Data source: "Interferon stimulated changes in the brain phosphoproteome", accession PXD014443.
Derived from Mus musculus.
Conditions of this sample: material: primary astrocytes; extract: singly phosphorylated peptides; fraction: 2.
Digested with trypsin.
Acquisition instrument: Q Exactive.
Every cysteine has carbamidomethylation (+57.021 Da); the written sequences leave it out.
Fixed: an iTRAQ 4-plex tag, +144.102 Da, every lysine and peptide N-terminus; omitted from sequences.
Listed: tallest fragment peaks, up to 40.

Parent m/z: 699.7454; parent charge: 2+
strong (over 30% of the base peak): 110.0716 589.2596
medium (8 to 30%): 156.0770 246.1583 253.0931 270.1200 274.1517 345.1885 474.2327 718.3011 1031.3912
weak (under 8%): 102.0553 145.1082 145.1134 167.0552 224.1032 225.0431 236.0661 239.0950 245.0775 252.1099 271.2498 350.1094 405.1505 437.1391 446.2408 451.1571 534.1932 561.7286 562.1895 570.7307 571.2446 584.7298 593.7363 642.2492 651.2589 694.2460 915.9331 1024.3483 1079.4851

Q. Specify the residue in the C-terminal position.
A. Asparagine, written N.

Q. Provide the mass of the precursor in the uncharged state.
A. 1397.476 Da. Working: subtract the proton mass 1.00728 from the m/z, then multiply by 2.

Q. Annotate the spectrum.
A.
- 102.0553: imm(E)
- 110.0716: imm(H)
- 145.1082: intact tag
- 245.0775: internal ED
- 246.1583: a1
- 252.1099: y2-H2O
- 253.0931: y2-NH3
- 270.1200: y2
- 274.1517: b1
- 345.1885: b2
- 446.2408: a3
- 474.2327: b3
- 571.2446: b4-H2O
- 584.7298: b9-H3PO4++
- 589.2596: b4
- 718.3011: b5
- 1031.3912: b8-H3PO4

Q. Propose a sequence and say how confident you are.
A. {"EAEDEES[+79.9663]DHN": "99%"}